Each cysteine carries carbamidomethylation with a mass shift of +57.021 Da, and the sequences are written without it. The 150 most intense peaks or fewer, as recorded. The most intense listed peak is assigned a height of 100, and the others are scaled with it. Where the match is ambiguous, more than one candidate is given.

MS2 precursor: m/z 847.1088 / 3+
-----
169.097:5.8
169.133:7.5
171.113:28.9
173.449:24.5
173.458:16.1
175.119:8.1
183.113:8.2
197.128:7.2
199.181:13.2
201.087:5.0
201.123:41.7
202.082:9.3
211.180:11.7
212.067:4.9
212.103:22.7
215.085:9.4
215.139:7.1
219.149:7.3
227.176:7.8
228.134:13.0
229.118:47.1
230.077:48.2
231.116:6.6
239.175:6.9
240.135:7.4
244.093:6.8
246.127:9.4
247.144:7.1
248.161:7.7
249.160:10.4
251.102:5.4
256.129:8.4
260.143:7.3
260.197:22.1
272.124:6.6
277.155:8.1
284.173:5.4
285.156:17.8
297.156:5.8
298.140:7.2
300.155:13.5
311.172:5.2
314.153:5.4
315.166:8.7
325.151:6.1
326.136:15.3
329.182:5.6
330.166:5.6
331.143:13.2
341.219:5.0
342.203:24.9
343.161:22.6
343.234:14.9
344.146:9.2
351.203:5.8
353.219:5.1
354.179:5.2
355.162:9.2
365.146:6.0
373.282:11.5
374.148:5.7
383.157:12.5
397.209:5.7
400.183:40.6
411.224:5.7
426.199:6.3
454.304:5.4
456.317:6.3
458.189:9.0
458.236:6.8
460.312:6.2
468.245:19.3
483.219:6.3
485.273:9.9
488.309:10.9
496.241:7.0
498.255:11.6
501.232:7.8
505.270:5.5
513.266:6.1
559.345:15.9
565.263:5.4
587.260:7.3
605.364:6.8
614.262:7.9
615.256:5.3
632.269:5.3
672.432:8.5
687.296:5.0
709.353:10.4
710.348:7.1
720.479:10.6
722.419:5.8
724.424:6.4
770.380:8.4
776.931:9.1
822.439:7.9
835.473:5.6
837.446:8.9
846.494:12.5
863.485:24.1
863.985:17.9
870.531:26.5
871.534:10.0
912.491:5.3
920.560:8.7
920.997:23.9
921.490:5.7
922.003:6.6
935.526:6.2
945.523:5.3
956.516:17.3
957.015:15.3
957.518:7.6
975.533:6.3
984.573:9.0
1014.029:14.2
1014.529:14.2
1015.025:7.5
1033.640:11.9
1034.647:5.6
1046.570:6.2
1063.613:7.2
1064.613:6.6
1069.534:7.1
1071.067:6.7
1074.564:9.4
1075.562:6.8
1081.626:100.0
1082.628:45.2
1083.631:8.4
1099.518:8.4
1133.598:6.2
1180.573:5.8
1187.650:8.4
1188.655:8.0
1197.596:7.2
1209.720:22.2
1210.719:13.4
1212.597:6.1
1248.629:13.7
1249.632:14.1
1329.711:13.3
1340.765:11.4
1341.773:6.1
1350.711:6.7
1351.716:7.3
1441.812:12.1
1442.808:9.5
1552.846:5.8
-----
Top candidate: GLNDLDADGVQTMKPNPTLADLLK
Est. probability: 0.99
Chemical formula: C109H183N29O38S; Bond coverage: 18 of 23; Protein match: Fructose-bisphosphate aldolase class 1 (fda, Q8RGH3); Residues: 105-128; Taxon: Fusobacterium nucleatum; Neutral mass: 2538.305 Da
Peak identities: b2 (171.11), internal ADG (244.09), y2 (260.20), internal DGV (272.12), b3 (285.16), internal LDA (300.16), internal VQT-H2O (311.17), internal VQT (329.18), internal DLL (342.20), internal LND (343.16), y3 (373.28), b4-NH3 (383.16), b4 (400.18), internal NDLD (458.19), a5 (485.27), y4 (488.31), b5-NH3 (496.24), internal PTLAD (498.26), b5 (513.27), y5 (559.35), y11 2+ (605.36), y6 (672.43), y14-NH3 2+ (776.93), y16 2+ (863.49), y16 2+ iso1 (863.99), y8 (870.53), y8 iso1 (871.53), y17-NH3 2+ (912.49), y17 2+ (921.00), y17 2+ iso1 (921.49), y18 2+ (956.52), y18 2+ iso1 (957.02), y18 2+ iso2 (957.52), y9 (984.57), y19 2+ (1014.03), y19 2+ iso1 (1014.53), y19 2+ iso2 (1015.03), y10-H2O (1063.61), y10-H2O iso1 (1064.61), y10 (1081.63), y10 iso1 (1082.63), y10 iso2 (1083.63), y11 (1209.72), y11 iso1 (1210.72), y12 (1340.77), y12 iso1 (1341.77), y13 (1441.81), y13 iso1 (1442.81), y14-NH3 (1552.85)
Probably co-isolated: EVDVAINCVNVPNTEMSTILPVK (3+), giving b2 (229.12), y3 (343.23), b3 (344.15), y4 (456.32), y12 (1329.71)

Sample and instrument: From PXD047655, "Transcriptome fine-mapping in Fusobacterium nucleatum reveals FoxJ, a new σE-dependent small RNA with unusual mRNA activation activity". The biological source of the sample is Fusobacterium nucleatum subsp. nucleatum ATCC 23726. Cleaved with trypsin. Mass spectrometer Orbitrap Fusion, fragmentation HCD.